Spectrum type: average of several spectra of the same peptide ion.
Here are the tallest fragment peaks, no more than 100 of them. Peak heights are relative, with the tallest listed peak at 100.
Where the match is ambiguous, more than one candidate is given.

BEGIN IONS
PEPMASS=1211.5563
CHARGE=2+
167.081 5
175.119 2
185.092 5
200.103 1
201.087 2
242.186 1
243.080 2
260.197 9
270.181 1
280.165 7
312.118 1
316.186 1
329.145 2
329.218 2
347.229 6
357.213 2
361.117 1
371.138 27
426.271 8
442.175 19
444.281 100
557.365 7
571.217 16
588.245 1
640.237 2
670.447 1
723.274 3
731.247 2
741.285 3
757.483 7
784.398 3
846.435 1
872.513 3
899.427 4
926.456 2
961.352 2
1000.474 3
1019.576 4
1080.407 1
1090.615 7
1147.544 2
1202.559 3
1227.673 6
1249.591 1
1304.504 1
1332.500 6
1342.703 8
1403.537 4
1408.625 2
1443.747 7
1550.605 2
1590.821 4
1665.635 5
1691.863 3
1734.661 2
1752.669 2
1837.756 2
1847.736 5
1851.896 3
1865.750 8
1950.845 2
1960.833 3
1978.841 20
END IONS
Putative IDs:
1. Q[Gln->pyro-Glu]MQAEC[Carbamidomethyl]TFTN[Deamidated]HAFDSLIPSLK - 0.99
Mods: cyclisation to pyroglutamate on Q1, carbamidomethylation on C6 and deamidation on N10; Chemical formula: C106H160N26O35S2; Backbone bonds with an ion: 18 of 20
Explained peaks: y4 = 444.281 | b3 = 371.138 | b17 = 1978.841 | b4 = 442.175 | b5 = 571.217 | y2 = 260.197 | y12 = 1342.703 | b16 = 1865.750 | y4-H2O = 426.271 | y5 = 557.365 | y7 = 757.483 | y10 = 1090.615 | y13 = 1443.747 | y3 = 347.229 | y11 = 1227.673 | b11 = 1332.500 | int(PS) = 185.092 | b14 = 1665.635 | b16-H2O = 1847.736 | int(PS-H2O) = 167.081 | y14 = 1590.821 | y9 = 1019.576 | b12 = 1403.537 | y15 = 1691.863 | b17-H2O = 1960.833 | y8 = 872.513 | prec-H2O++ = 1202.559 | y16 = 1851.896 | y16++ = 926.456 | b15 = 1752.669 | a17 = 1950.845 | b8-H2O = 961.352 | b13 = 1550.605 | b15-H2O = 1734.661 | b2 = 243.080 | int(AE) = 201.087 | int(QAE) = 329.145 | b6 = 731.247 | y3-H2O = 329.218 | a16 = 1837.756 | y2-H2O = 242.186 | int(AEC[Carbamidomethyl]) = 361.117 | a11 = 1304.504 | int(QA) = 200.103 | y6 = 670.447 | b9 = 1080.407 | y15++ = 846.435

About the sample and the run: The specimen is from Escherichia coli. Which fragmentation method? HCD.